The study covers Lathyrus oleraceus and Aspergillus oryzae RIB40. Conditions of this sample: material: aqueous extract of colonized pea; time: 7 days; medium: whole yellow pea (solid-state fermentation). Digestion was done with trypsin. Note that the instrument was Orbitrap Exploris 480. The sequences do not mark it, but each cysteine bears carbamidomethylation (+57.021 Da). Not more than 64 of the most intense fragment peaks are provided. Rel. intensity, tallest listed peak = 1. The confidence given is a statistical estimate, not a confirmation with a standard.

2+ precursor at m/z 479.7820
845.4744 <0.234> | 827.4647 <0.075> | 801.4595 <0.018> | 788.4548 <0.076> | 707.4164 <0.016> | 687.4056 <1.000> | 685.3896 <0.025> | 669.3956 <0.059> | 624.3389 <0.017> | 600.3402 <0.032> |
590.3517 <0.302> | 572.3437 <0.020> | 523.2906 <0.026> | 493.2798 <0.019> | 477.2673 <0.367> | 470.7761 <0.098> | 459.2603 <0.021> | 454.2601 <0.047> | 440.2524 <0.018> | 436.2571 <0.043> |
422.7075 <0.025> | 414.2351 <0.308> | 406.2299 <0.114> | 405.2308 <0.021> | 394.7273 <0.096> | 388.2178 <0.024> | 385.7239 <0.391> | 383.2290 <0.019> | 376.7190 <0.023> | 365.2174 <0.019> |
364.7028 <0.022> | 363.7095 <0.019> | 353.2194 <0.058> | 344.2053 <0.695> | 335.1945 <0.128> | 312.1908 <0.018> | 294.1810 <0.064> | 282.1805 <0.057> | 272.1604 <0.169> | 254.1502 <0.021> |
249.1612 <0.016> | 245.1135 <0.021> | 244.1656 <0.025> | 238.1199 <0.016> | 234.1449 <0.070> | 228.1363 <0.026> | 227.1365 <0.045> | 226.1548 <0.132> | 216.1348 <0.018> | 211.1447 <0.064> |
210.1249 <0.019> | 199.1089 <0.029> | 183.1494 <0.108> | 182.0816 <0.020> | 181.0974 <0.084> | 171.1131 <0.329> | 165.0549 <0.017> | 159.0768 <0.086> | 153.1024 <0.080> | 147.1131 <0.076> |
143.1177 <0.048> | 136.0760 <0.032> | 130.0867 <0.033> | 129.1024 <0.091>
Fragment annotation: y1 147.1131, y2 234.1449, y3 335.1945, y4 406.2299, y5 477.2673, y6 590.3517, y7 687.4056, y7++ 344.2053, y8 788.4548, y8++ 394.7273, y9 845.4744, b2 171.1131, b3 272.1604, y1-H2O 129.1024, y1-NH3 130.0867, y2-H2O 216.1348, y4-H2O 388.2178, y5-H2O 459.2603, y6-H2O 572.3437, y7-H2O 669.3956, y8-H2O++ 385.7239, y9-H2O 827.4647, y9-H2O++ 414.2351, b2-H2O 153.1024, b3-H2O 254.1502, b8-H2O 707.4164, a2 143.1177, a3 244.1656, parent-H2O++ 470.7761, internal GT 159.0768, internal TP-H2O 181.0974, internal PL-CO 183.1494, internal TP 199.1089, internal PL 211.1447, internal PLA 282.1805, internal TPL-H2O 294.1810, internal TPL 312.1908, internal PLAA 353.2194, internal TPLA 383.2290
Top candidate: LGTPLAATSK
Probability: 99%
Mods: none | Elemental formula: C42H75N11O14 | Theoretical neutral mass: 957.5495 Da | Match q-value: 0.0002 | Protein match: Fucose-specific lectin (fleA, Q2UNX8) | Organism: Aspergillus oryzae